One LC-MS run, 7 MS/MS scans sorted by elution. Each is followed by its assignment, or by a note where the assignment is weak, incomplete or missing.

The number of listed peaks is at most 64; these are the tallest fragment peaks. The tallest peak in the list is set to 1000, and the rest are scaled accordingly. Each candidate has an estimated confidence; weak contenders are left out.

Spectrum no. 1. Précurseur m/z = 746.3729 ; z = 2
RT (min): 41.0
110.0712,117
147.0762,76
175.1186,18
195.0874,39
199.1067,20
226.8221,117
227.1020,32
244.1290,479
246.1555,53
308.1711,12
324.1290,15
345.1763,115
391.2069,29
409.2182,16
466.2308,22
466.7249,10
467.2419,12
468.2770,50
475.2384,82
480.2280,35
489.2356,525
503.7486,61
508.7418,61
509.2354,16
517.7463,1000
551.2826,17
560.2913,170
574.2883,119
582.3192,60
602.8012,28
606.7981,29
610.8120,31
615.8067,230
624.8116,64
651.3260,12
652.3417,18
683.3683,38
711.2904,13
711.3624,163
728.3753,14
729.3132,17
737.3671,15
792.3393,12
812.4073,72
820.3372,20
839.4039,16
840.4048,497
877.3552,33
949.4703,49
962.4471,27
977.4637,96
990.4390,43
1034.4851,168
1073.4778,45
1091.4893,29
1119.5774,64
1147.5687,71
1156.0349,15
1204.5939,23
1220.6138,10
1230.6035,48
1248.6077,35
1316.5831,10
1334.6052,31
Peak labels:
- y1 +Q, 147.08
- y2 +P, 244.13
- y3 +T, 345.18
- y6 +HGI, 652.34
- b1 +(tmtpro)-Y, 468.28
- b2 +N, 582.32
- b3 +E, 711.36
- b4 +E, 840.40
- b5 +H, 977.46
- b5++, 489.24
- b6 +G, 1034.49
- b6++, 517.75
- b7 +I, 1147.57
- b7++, 574.29
- b8 +T, 1248.61
- b8++, 624.81
- y2-NH3, 227.10
- b5-H2O++, 480.23
- b6-H2O++, 508.74
- b6-NH3++, 509.24
- b8-H2O, 1230.60
- b8-H2O++, 615.81
- a3, 683.37
- a4, 812.41
- a5, 949.47
- a7, 1119.58
- a8, 1220.61
- precursor-H2O++, 737.37
- internal HG, 195.09
- internal TP, 199.11
- internal HGI, 308.17
- internal EHG, 324.13
- internal HGIT, 409.22
- immonium H, 110.07
Ranking:
  (tmtpro)-YNEEHGITPQ [0.99]
Mods: a TMTpro tag on the N-terminus
Calculated monoisotopic mass: 1490.7326 Da
Error: -0.9 ppm
Neutral mass: 1490.731 Da
Cleavage: one end was not made by the enzyme

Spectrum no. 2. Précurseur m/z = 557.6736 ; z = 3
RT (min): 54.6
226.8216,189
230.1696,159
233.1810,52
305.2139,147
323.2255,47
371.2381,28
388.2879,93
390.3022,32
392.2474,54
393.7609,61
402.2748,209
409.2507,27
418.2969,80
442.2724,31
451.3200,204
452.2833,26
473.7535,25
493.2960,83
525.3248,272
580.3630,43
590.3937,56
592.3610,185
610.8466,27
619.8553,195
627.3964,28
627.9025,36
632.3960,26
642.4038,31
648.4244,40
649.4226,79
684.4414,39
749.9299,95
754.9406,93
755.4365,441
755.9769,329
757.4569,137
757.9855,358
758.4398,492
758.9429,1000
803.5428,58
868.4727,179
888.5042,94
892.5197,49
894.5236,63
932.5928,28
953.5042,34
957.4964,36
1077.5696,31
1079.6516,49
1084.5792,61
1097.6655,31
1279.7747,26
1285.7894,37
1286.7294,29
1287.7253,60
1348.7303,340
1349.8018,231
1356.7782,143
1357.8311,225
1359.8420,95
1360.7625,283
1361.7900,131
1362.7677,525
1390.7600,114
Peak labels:
- y1 +K(tmtpro), 451.32
- y4 +PVR, 803.54
- y4++, 402.27
- y5 +E, 932.59
- y6 +F, 1079.65
- y8 +TV, 1279.77
- b1 +(tmtpro)-S, 392.25
- b2 +T, 493.30
- b3 +V, 592.36
- b5 +FE, 868.47
- b8++ +PVR, 610.85
- y2-NH3, 590.39
- y4-NH3++, 393.76
- whole tag, 305.21
Ranking:
  (tmtpro)-STVFEPVRK(tmtpro) [0.80]
  none of these [0.20]
Neutral mass: 1669.999 Da

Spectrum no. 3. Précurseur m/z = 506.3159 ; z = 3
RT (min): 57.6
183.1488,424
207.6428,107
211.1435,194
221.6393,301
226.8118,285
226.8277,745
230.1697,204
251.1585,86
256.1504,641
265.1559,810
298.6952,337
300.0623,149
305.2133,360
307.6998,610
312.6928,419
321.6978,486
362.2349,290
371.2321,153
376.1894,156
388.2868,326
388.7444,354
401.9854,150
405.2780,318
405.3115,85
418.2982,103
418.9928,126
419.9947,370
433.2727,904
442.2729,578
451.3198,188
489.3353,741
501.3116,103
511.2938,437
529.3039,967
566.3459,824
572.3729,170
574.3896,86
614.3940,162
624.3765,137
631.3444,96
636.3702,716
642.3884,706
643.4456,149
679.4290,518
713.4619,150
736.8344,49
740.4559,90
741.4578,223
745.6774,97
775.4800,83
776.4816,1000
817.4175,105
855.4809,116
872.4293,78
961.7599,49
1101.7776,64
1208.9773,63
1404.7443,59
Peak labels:
- y2 +K(tmtpro)D, 566.35
- y3 +L, 679.43
- y4 +P, 776.48
- y4++, 388.74
- b1 +(tmtpro)-H, 442.27
- b1++, 221.64
- b2 +S, 529.30
- b2++, 265.16
- b3 +L, 642.39
- b3++, 321.70
- b4 +V, 741.46
- b4++, 371.23
- b2-H2O, 511.29
- b2-H2O++, 256.15
- b3-H2O, 624.38
- b3-H2O++, 312.69
- a2, 501.31
- a3, 614.39
- a4, 713.46
- internal PL-CO, 183.15
- internal PL, 211.14
- internal PLK(tmtpro), 643.45
- whole tag, 305.21
Ranking:
  (tmtpro)-HSLVPLK(tmtpro)D [0.99]
Mods: a TMTpro tag on the N-terminus and a TMTpro tag on K7
Calculated monoisotopic mass: 1515.9270 Da
Error: -0.7 ppm
Neutral mass: 1515.926 Da
Cleavage: one end was not made by the enzyme

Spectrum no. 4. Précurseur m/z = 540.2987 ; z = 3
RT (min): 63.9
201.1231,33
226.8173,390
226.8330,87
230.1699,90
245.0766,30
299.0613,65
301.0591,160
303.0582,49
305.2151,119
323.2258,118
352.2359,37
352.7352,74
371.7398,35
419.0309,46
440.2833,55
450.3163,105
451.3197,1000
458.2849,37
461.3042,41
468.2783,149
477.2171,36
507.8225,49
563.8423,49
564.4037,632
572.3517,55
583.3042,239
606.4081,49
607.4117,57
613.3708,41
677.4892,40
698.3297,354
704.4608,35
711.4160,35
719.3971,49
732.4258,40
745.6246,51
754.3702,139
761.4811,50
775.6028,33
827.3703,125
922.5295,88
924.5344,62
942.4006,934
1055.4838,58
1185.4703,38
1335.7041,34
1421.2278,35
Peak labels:
- y1 +K(tmtpro), 451.32
- y2 +L, 564.40
- y3 +I, 677.49
- b1 +(tmtpro)-Y, 468.28
- b2 +D, 583.30
- b3 +D, 698.33
- b4 +E, 827.37
- b5 +D, 942.40
- b6 +I, 1055.48
- a1, 440.28
- internal DE, 245.08
- whole tag, 305.22
Ranking:
  (tmtpro)-YDDEDILK(tmtpro) [0.99]
Mods: a TMTpro tag on the N-terminus and a TMTpro tag on K8
Calculated monoisotopic mass: 1617.8747 Da
Error: -0.3 ppm
Neutral mass: 1617.874 Da
Cleavage: one end was not made by the enzyme

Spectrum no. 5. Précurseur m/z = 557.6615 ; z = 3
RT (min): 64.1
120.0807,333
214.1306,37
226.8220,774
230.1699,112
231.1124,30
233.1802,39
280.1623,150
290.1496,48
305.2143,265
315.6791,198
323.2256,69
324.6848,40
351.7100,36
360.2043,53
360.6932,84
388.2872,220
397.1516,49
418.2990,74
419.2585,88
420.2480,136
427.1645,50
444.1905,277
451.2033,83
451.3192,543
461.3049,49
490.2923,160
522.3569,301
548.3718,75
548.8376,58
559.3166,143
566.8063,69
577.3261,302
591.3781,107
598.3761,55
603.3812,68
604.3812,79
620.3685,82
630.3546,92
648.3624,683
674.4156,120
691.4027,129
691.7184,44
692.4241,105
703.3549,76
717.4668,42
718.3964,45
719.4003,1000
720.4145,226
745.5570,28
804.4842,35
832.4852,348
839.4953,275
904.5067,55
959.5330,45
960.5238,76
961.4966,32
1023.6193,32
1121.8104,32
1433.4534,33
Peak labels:
- y1 +K(tmtpro), 451.32
- y2 +A, 522.36
- y3 +S(-h2o), 591.38
- y4 +T, 692.42
- y5 +F, 839.50
- y5++, 420.25
- y7 +AL, 1023.62
- b1 +(tmtpro)-N, 419.26
- b2 +A, 490.29
- b3 +S, 577.33
- b4 +A, 648.36
- b5 +A, 719.40
- b6 +L, 832.49
- y4-H2O, 674.42
- b3-H2O, 559.32
- b4-H2O, 630.35
- a4, 620.37
- a5, 691.40
- a6, 804.48
- immonium F, 120.08
- whole tag, 305.21
Ranking:
  (tmtpro)-NASAALFTS(-h2o)AK(tmtpro) [0.75]
  (tmtpro)-NASAALFT(-h2o)SAK(tmtpro) [0.15]
Neutral mass: 1669.963 Da

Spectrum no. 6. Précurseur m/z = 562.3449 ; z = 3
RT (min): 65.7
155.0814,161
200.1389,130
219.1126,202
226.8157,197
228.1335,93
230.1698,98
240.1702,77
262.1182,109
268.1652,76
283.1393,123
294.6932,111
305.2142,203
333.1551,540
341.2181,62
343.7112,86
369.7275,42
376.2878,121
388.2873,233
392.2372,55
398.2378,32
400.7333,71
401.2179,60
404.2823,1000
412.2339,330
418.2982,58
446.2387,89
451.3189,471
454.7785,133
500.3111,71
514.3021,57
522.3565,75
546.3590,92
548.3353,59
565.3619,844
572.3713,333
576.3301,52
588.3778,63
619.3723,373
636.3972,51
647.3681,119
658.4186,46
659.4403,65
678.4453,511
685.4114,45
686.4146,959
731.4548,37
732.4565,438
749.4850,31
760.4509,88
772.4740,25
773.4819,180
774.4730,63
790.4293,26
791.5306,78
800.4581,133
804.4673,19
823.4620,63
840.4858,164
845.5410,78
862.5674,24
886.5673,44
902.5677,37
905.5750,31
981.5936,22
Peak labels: no assignments
Ranking: no confident match
Neutral mass: 1684.013 Da

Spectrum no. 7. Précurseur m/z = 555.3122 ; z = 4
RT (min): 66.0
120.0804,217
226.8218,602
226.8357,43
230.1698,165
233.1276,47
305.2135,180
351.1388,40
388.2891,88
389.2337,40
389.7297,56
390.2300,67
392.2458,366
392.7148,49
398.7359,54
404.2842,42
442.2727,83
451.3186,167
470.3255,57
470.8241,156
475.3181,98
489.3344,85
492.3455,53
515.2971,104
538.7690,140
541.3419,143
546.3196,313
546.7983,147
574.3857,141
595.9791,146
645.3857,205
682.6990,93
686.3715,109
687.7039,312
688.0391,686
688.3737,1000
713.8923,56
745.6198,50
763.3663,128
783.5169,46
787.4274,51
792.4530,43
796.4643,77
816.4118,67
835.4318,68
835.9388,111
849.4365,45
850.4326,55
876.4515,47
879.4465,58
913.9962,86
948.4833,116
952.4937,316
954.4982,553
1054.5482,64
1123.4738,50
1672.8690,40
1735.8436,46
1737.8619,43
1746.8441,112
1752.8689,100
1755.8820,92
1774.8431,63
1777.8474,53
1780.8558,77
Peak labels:
- y1 +K(tmtpro), 451.32
- y3++ +K(tmtpro)G, 470.82
- y7++, 713.89
- y8++ +F, 787.43
- y11++ +PGV, 914.00
- b1 +(tmtpro)-S, 392.25
- b3 +PG, 546.32
- b4 +V, 645.39
- b5 +F, 792.45
- immonium F, 120.08
- whole tag, 305.21
Ranking:
  (tmtpro)-SPGVFFDSDK(tmtpro)GK(tmtpro) plus a sodium ion in place of a proton (+21.982 Da), site not determined [0.90]
Neutral mass: 2217.220 Da

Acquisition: Enzymatic digestion was performed using trypsin. These spectra were measured on Orbitrap Fusion Lumos.